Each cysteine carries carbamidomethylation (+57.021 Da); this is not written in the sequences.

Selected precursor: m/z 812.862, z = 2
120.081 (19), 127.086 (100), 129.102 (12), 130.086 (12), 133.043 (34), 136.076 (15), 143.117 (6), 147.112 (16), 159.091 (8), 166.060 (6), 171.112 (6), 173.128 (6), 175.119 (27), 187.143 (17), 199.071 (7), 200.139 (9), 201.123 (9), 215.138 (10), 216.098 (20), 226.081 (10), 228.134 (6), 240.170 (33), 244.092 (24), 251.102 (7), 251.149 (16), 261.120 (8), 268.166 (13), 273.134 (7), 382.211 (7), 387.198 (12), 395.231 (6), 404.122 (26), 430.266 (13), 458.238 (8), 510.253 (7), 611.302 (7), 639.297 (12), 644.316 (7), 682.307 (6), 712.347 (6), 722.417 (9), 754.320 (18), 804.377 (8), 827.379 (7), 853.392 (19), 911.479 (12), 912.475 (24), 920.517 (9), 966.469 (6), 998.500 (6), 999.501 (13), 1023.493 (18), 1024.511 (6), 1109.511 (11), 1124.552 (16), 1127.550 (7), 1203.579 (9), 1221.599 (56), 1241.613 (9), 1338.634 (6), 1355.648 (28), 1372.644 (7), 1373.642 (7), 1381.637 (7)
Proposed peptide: NECPTGLVDEDTFK [0.99]
Chemical formula: C68H105N17O27S
Calculated monoisotopic mass: 1623.7087 Da
Protein: Calsenilin (Kcnip3, Q9QXT8)
Residues: 102-115
Observed mass: 1623.709 Da
Interpreted peaks: imm F (120.081), y1-H2O (129.102), y1-NH3 (130.086), imm C(cam) (133.043), y1 (147.112), a2 (216.098), b2-H2O (226.081), b2 (244.092), y3 (395.231), b3 (404.122), y4 (510.253), y11 2+ (611.302), y5 (639.297), y12-H2O 2+ (682.307), y6 (754.320), y7 (853.392), y8 (966.469), y9 (1023.493), y10 (1124.552), y11-H2O (1203.579), y11 (1221.599), y12 (1381.637)

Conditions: Sample from Mus musculus. Sample details: genotype: wild type. Digested with trypsin. Instrument and fragmentation method: Q Exactive Plus, HCD.